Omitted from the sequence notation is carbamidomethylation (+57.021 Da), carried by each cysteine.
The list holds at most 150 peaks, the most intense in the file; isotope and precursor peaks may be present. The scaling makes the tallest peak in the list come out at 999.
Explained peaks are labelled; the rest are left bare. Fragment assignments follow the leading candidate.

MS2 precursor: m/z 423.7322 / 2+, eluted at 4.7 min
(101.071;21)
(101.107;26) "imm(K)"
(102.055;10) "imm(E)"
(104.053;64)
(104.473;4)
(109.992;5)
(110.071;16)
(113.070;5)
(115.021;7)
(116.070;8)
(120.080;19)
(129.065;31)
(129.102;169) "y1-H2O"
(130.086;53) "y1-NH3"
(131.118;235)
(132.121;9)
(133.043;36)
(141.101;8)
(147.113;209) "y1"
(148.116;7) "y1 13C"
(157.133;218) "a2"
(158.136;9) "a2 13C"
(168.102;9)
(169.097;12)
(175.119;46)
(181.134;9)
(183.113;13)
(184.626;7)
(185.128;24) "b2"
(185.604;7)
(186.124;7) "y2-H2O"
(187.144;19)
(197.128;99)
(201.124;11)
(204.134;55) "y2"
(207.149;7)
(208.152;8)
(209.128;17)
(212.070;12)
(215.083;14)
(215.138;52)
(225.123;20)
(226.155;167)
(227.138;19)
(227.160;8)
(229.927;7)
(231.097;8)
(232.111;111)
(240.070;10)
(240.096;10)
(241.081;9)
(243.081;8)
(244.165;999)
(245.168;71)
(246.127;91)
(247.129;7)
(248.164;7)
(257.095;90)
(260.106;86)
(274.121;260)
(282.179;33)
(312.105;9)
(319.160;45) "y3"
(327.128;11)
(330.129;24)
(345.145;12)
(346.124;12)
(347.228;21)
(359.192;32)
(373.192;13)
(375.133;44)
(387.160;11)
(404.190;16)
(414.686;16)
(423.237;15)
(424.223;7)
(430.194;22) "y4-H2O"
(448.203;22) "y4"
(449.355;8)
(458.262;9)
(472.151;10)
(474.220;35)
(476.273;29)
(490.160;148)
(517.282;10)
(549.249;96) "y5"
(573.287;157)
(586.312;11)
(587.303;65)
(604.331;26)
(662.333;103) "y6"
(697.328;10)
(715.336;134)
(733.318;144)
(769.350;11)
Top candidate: AIITEDGK (0.99)
Modified residues: none; Chemical formula: C36H63N9O14; Mass error: +0.5 ppm; Bonds covered: 6 of 7; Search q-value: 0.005; Observed mass: 845.450 Da; Stretches of unproven order: A1-I2
Likely interfering peptide: LCVDDPK, charge 2, m/z 423.71; its peaks: 244.165 -> y2, 274.121 -> b2, 359.192 -> y3, 373.192 -> b3, 474.220 -> y4, 573.287 -> y5, 733.318 -> y6

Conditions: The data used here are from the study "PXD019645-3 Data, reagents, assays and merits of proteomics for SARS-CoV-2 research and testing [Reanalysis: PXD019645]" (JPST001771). Conditions of this sample: material: cells. Digestion enzyme: trypsin. The measurements were made on Orbitrap Fusion Lumos.